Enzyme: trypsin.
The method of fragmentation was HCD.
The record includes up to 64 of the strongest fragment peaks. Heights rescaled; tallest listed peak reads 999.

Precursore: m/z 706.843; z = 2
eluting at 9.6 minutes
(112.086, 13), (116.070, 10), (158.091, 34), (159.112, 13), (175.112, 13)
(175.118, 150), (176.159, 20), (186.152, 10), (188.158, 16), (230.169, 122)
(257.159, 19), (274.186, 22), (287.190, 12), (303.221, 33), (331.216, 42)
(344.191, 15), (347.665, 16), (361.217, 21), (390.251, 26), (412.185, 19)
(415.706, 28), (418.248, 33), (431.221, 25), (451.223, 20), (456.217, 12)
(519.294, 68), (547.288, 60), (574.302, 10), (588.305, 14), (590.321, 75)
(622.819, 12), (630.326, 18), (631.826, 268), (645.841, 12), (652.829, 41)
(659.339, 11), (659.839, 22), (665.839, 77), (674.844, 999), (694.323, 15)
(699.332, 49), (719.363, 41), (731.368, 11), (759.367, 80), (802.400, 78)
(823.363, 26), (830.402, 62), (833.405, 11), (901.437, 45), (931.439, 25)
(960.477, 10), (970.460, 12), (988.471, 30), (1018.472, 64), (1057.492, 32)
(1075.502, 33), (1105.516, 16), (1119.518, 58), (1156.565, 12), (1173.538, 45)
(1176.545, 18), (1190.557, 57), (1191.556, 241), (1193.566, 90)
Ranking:
1. [TMT6plex]-TSEM[Oxidation]EAASSVR: very high
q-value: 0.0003; Measured neutral mass: 1411.671 Da; Order not shown by the fragments: A6-S8
Peak labels: Imm-R-17 = 112.086 | y1-17 = 158.091 | y1 = 175.118 | cleaved tag = 230.169 | y2-17 = 257.159 | y2 = 274.186 | a1 = 303.221 | b1 = 331.216 | y3-17 = 344.191 | y3 = 361.217 | a2 = 390.251 | b2 = 418.248 | y4-17 = 431.221 | b3 = 547.288 | y6 = 590.321 | b4-64 = 630.326 | p-64^2 = 674.844 | b4 = 694.323 | y7 = 719.363 | b5-64 = 759.367 | y8-64 = 802.400 | b5 = 823.363 | b6-64 = 830.402 | b7-64 = 901.437 | y9-64 = 931.439 | b8-64 = 988.471 | y10-64 = 1018.472 | b9-64 = 1075.502